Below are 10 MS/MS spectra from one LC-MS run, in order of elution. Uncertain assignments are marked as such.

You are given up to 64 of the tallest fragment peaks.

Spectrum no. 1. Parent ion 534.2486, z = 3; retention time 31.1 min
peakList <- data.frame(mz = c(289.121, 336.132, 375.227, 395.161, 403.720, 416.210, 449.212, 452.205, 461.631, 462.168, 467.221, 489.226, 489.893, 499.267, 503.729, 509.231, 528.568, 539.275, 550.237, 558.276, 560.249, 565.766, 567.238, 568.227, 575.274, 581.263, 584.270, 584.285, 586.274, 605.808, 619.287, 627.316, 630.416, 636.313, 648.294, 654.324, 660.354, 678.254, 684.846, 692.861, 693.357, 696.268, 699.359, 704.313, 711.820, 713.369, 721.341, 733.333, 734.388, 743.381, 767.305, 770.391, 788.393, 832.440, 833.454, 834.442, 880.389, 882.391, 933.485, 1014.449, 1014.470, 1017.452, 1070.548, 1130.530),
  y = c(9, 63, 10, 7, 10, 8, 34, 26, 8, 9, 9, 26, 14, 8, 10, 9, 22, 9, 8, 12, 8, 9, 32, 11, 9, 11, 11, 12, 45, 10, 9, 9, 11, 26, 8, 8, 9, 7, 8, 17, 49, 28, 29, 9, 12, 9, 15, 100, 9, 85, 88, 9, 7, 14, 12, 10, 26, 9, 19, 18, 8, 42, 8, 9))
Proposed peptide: YST[Dehydrated]HLHLAEDC[Propionamide]MK - about even, 50% or YS[Dehydrated]THLHLAEDC[Propionamide]MK - less likely, 35%
The site of the modification is ambiguous.
Species: Homo sapiens | Neutral mass: 1599.724 Da
Assignments (best match): 452.205 y3+, 696.268 y5+, 767.305 y6+, 880.389 y7+, 1017.452 y8+, 509.231 y8++, 1130.530 y9+, 565.766 y9++, 584.285 b5+, 721.341 b6+, 575.274 b10++, 678.254 y5-H2O+, 528.568 prec-NH3+++

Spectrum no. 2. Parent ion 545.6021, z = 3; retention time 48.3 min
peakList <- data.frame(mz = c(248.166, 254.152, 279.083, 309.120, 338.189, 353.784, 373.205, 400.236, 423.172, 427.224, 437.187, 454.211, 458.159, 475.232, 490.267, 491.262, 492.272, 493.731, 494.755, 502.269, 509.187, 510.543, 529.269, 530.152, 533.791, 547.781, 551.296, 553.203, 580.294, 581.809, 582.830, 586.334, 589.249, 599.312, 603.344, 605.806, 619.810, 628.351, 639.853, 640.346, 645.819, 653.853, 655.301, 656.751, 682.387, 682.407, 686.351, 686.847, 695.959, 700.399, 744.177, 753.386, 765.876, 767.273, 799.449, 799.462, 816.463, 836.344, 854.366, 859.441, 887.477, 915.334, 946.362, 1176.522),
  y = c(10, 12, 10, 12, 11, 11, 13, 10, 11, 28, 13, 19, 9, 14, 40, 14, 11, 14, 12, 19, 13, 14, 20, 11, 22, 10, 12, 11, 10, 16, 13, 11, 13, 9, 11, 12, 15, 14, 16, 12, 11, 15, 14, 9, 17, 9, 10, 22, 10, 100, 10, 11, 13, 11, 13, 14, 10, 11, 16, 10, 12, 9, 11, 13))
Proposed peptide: N[Ammonia-loss]MQNVEHVPLSLDR - less likely, 20% or NMQ[Ammonia-loss]NVEHVPLSLDR - less likely, 10% or NMQN[Ammonia-loss]VEHVPLSLDR - less likely, 5% or something else - more likely than not, 65%
The site of the modification is ambiguous.
Neutral mass: 1633.784 Da
Assignments (best match): 490.267 y4+, 603.344 y5+, 700.399 y6+, 799.462 y7+, 400.236 y7++, 582.830 y10++, 639.853 y11++, 836.344 b7+, 682.387 y6-H2O+, 553.203 b5-NH3+

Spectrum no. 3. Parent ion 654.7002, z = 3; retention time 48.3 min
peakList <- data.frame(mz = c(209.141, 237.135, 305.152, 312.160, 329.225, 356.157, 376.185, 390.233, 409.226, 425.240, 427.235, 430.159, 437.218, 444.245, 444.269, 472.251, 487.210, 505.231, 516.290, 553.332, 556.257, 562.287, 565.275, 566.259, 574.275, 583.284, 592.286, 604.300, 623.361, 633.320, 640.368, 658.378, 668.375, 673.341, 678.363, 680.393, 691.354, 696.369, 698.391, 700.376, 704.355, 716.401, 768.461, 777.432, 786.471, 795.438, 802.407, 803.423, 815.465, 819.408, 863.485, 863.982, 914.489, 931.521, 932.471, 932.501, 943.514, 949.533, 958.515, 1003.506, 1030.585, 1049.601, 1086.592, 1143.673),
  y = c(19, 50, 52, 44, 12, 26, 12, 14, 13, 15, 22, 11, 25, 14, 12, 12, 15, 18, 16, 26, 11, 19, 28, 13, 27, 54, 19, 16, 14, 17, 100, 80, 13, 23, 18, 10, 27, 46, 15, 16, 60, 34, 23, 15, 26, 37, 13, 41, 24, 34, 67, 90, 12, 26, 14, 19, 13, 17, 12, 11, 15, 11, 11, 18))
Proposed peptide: unknown
Neutral mass: 1961.079 Da

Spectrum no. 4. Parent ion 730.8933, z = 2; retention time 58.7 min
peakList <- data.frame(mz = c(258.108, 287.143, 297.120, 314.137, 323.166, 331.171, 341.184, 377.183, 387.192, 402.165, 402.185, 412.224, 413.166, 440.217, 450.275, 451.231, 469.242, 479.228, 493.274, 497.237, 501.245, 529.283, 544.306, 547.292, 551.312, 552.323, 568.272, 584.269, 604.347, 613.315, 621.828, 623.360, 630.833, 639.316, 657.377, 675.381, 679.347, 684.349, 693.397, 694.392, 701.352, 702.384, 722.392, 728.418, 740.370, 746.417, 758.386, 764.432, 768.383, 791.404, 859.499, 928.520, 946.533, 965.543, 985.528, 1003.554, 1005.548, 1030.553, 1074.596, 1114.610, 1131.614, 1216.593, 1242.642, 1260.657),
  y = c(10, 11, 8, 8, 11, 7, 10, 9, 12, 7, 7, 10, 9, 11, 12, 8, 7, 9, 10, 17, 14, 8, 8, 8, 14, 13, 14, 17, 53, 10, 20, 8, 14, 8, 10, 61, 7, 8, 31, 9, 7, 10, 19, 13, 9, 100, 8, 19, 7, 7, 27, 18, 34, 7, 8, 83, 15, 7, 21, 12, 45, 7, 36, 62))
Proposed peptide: TVEGAGSIAAAT[Dehydrated]GFVK - more likely than not, 75% or something else - less likely, 25%
Neutral mass: 1459.772 Da
Assignments: 450.275 y4+, 604.347 y6+, 675.381 y7+, 746.417 y8+, 859.499 y9+, 946.533 y10+, 1003.554 y11+, 1074.596 y12+, 1131.614 y13+, 1260.657 y14+, 630.833 y14++, 387.192 b4+, 657.377 y7-H2O+, 928.520 y10-H2O+, 493.274 y11-H2O++, 529.283 y12-NH3++, 1242.642 y14-H2O+, 621.828 y14-H2O++, 440.217 b5-H2O+, 497.237 b6-H2O+, 584.269 b7-H2O+, 768.383 b9-H2O+, 258.108 EGA internal

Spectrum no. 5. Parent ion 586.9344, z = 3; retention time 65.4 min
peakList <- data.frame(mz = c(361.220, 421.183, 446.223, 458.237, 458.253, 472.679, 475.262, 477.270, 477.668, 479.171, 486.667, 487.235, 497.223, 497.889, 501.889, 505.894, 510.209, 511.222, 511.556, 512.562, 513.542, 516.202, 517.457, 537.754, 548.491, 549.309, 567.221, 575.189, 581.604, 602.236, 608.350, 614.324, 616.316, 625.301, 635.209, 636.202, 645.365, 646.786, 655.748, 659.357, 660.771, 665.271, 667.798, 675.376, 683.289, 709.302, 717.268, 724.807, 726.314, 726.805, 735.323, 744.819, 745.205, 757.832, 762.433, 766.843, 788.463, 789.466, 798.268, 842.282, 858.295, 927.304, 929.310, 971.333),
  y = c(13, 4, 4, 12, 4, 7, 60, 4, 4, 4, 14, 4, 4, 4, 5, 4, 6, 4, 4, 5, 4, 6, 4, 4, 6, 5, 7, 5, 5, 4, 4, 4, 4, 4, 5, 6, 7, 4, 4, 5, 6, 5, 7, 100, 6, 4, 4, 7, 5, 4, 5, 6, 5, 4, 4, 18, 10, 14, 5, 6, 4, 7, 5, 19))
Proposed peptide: LNPATEYEISLNSVR with an iron(III) ion in place of three protons (+52.911 Da) (unlocalised) - about even, 40% or something else - about even, 60%
Neutral mass: 1757.781 Da
Assignments: 361.220 y3+, 475.262 y4+, 675.376 y6+, 788.463 y7+, 511.222 y13+++, 842.282 b7+, 971.333 b8+, 458.237 y4-NH3+, 709.302 y12-NH3++, 511.556 y13+++ isotope

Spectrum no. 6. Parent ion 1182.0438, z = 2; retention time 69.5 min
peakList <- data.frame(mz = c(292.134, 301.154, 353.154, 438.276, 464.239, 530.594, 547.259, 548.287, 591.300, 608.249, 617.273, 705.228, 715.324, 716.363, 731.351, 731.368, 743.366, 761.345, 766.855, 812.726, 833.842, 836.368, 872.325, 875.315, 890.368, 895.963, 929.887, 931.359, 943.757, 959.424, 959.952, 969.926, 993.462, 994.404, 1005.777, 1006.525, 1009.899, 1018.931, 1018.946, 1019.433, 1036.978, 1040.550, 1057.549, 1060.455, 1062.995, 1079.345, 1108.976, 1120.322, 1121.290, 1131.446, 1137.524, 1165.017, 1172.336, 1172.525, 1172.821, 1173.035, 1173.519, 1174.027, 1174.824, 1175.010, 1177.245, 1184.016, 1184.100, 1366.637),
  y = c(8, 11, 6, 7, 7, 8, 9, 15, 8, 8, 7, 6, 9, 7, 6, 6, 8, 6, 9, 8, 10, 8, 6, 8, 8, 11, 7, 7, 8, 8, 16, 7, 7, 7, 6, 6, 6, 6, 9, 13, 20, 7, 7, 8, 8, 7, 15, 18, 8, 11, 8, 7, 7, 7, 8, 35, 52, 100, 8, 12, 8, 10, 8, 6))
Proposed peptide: SHQEDRAGHGHSADSSRQSGTR - less likely, 30% or something else - more likely than not, 70%
Neutral mass: 2362.073 Da
Assignments: 548.287 y5+, 993.462 y9+, 353.154 b3+, 761.345 y15-H2O++, 1173.035 prec-H2O++, 1173.519 prec-NH3++, 1174.027 prec-NH3++ isotope

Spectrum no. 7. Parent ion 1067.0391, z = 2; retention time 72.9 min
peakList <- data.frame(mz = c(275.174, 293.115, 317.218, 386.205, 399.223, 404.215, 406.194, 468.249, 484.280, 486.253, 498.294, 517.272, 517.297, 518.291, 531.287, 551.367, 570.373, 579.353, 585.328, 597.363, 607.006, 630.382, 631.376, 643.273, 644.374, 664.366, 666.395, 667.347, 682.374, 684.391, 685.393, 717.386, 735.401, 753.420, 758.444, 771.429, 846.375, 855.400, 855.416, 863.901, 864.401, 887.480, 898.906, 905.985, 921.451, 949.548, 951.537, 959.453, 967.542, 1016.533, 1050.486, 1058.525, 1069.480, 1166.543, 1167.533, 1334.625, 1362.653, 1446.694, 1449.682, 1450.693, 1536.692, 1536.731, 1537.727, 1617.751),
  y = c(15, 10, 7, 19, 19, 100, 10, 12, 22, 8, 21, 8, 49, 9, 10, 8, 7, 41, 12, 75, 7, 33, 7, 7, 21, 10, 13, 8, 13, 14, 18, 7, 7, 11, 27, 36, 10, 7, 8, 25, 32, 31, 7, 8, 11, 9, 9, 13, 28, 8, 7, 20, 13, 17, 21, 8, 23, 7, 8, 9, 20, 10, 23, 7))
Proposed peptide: VVSPTISSPVC[Trioxidation]QEQLIEAGK - highly likely, 90%
PTMs: trioxidation on C11 | Elemental formula: C90H153N23O34S | Theoretical neutral mass: 2132.0671 Da | Species: Homo sapiens | Neutral mass: 2132.064 Da
Assignments: 275.174 y3+, 404.215 y4+, 517.297 y5+, 630.382 y6+, 758.444 y7+, 887.480 y8+, 1166.543 y10+, 1362.653 y12+, 1449.682 y13+, 1536.731 y14+, 484.280 b5+, 597.363 b6+, 684.391 b7+, 771.429 b8+, 967.542 b10+, 386.205 y4-H2O+, 959.453 y18-NH3++, 579.353 b6-H2O+, 666.395 b7-H2O+, 753.420 b8-H2O+, 949.548 b10-H2O+, 1058.525 prec-NH3++, 399.223 SPTI internal, 486.253 PTISS internal, 1450.693 y13+ isotope

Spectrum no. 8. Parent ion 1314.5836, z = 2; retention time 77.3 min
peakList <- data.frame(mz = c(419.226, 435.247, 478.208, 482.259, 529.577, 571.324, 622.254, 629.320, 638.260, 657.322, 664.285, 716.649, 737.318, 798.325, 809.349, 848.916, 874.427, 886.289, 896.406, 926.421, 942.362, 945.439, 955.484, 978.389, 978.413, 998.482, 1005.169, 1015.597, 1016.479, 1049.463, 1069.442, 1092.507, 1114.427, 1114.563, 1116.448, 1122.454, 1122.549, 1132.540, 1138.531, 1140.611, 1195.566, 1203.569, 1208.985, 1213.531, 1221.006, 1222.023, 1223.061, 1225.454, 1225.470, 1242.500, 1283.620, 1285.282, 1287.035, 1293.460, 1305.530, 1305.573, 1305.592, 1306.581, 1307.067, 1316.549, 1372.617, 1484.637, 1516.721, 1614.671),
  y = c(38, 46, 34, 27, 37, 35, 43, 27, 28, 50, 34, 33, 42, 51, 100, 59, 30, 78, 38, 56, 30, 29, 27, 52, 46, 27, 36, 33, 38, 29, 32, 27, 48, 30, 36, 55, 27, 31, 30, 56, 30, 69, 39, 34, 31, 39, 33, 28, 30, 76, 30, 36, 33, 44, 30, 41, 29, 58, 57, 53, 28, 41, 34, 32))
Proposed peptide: SVN[Deamidated]LDQWTAEQIQC[Propionamide]MQDM[Oxidation]GNTK - less likely, 25% or SVNLDQWTAEQIQC[Propionamide]MQDM[Oxidation]GNTK isolated at M+1 - less likely, 20% or SVNLDQWTAEQ[Deamidated]IQC[Propionamide]MQDM[Oxidation]GNTK - less likely, 15% or SVNLDQ[Deamidated]WTAEQIQC[Propionamide]MQDM[Oxidation]GNTK - less likely, 5% or something else - less likely, 35%
Neutral mass: 2627.153 Da
Assignments (best match): 419.226 y4+, 809.349 y7+, 1114.427 y9+, 1242.500 y10+, 945.439 b8+, 1016.479 b9+, 1225.470 y10-NH3+, 798.325 y13-NH3++, 1305.573 prec-H2O++

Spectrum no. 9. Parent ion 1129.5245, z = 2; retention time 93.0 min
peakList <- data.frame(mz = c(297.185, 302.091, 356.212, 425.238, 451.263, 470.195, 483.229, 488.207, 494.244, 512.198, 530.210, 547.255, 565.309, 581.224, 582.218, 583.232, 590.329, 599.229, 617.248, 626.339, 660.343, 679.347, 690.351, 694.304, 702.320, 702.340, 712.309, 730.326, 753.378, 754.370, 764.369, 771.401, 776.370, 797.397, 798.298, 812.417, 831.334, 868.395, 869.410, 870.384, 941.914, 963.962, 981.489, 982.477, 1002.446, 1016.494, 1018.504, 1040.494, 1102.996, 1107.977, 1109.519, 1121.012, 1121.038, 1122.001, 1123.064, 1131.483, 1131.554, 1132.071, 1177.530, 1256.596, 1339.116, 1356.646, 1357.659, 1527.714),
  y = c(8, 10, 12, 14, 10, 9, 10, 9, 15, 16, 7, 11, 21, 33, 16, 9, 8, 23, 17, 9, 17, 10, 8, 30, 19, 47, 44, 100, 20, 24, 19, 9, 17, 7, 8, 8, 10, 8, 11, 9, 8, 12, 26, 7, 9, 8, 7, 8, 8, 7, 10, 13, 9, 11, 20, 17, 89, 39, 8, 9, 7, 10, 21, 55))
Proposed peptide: ELGDDSLPSSQFLDGMNYLR isolated at M+1 - highly likely, 90%
PTMs: none | Elemental formula: C97H149N25O35S | Theoretical neutral mass: 2256.0369 Da | Species: Homo sapiens | Neutral mass: 2257.034 Da (M+1 peak)
Assignments: 451.263 y3+, 565.309 y4+, 753.378 y6+, 868.395 y7+, 981.489 y8+, 1256.596 y10+, 1527.714 y13+, 764.369 y13++, 530.210 b5+, 617.248 b6+, 730.326 b7+, 512.198 b5-H2O+, 599.229 b6-H2O+, 712.309 b7-H2O+, 547.255 PSSQF internal

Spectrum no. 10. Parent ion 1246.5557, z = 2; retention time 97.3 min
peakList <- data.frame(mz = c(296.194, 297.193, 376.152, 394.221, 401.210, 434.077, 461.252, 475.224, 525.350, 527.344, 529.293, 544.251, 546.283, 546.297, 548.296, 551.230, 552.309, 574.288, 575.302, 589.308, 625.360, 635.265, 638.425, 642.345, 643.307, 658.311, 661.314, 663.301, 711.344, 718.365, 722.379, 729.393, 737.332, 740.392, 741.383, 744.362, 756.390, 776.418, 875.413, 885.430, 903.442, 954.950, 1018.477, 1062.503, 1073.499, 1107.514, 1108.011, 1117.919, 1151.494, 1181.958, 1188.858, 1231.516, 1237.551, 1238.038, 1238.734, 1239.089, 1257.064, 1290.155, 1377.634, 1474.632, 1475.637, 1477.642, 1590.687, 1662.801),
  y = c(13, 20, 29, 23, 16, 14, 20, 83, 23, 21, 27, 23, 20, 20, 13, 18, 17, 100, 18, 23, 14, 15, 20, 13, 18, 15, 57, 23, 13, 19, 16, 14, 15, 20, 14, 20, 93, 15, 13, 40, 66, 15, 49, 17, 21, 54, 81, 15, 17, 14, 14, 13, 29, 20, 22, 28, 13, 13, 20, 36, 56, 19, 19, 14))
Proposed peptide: DYPVVSIEDPFDQD[Dehydrated]DWGAWQK - less likely, 30% or DYPVVSIEDPFDQDD[Dehydrated]WGAWQK - less likely, 30% or DYPVVSIEDPFD[Dehydrated]QDDWGAWQK - less likely, 25% or something else - less likely, 15%
The site of the modification is ambiguous.
Species: Homo sapiens | Neutral mass: 2491.097 Da
Assignments (best match): 461.252 y3+, 589.308 y5+, 1474.632 y12+, 1107.514 y19++, 376.152 b3+, 475.224 b4+, 574.288 b5+, 661.314 b6+, 903.442 b8+, 1018.477 b9+, 1377.634 b12+, 643.307 b6-H2O+, 756.390 b7-H2O+, 885.430 b8-H2O+, 546.297 a5+, 1237.551 prec-H2O++, 1238.038 prec-NH3++, 625.360 PVVSIE internal, 1108.011 y19++ isotope, 1475.637 y12+ isotope

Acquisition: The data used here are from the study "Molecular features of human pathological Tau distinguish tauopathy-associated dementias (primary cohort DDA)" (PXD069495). Material from Homo sapiens was analysed. Conditions of this sample: material: cerebral cortex; clinical group: chronic traumatic encephalopathy; extract: sarkosyl-insoluble fraction. Enzymatic digestion was performed using trypsin. Instrument of acquisition: timsTOF Pro.